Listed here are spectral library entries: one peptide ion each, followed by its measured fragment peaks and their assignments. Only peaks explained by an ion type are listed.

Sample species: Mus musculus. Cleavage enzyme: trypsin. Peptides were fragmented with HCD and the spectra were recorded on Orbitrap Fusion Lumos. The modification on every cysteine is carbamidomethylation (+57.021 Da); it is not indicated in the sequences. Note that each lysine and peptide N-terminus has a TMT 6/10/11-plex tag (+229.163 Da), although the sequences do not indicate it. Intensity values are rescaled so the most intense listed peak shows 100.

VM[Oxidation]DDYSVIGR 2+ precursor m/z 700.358
136.076	5	immonium Y
158.092	4	y1-NH3
175.119	8	y1
215.114	4	y2-NH3
230.170	25	cleaved tag
232.140	4	y2
301.244	32	a1
329.239	9	b1
527.303	8	b3-CH4SO
642.330	16	b4-CH4SO
668.359	100	p-CH4SO^2
694.388	30	y6
706.328	5	b4
805.392	5	b5-CH4SO
809.415	17	y7
892.425	14	b6-CH4SO
924.442	5	y8
956.423	5	b6
991.494	10	b7-CH4SO
1007.479	17	y9-CH4SO
Reliability: firm